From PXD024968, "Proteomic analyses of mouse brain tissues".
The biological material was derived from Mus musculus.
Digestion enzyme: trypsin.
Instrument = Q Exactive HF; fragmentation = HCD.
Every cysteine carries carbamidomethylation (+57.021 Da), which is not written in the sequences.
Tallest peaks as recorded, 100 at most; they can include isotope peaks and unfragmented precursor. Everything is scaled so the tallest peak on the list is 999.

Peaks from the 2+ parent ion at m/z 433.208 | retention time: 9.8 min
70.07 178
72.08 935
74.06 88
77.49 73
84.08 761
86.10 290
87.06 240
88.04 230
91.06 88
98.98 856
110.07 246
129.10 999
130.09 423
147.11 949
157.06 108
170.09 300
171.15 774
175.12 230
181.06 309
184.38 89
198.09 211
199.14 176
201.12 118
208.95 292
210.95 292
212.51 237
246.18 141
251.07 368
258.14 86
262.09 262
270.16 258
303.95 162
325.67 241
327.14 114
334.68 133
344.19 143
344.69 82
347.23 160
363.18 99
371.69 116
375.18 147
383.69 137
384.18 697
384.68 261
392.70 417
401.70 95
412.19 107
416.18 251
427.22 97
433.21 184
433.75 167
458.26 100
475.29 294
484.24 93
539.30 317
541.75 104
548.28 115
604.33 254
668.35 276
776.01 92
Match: NM(+15.99)EQTVK
Posterior probability: 99%
Elemental formula: C34H60N10O14S; Theoretical neutral mass: 864.4011 Da; Explained intensity: 36%; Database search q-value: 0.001
Peak annotations: 72.08 is imm(V), 74.06 is imm(T), 84.08 is imm(K-NH3), 87.06 is a(1), 129.10 is y(1)-H2O, 130.09 is y(1)-NH3, 147.11 is y(1), 198.09 is b(2)-CH4SO, 246.18 is y(2), 262.09 is b(2), 347.23 is y(3), 458.26 is y(4)-NH3, 475.29 is y(4), 604.33 is y(5)